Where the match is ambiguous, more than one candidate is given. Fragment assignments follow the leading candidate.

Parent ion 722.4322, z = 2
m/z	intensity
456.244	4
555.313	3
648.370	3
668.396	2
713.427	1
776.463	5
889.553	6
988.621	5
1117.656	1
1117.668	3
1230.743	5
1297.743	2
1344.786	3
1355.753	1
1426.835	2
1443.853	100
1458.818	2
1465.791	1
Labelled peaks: {"648.370": "y5", "776.463": "y6", "889.553": "y7", "988.621": "y8", "1117.656": "y9", "1230.743": "y10", "1344.786": "y11", "456.244": "b4", "555.313": "b5", "668.396": "b6", "1297.743": "b11", "713.427": "parent-18^2", "1443.853": "parent"}
Peptide call: VNLEVIKPW[+3.9949]ITK (85%)
Calculated monoisotopic mass: 1442.8497 Da
Bond coverage: 8 of 11
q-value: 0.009
Neutral mass: 1442.850 Da
Order not fixed by the main ion series: P8-T11

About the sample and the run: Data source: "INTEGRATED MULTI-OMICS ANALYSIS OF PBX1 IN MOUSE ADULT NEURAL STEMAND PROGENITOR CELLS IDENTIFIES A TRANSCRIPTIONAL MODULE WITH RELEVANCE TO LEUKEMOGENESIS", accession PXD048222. Biological source: Mus musculus. Digestion protease: trypsin. Spectra from timsTOF Pro 2. Charge deconvolution was applied to those fragments whose charge was readable.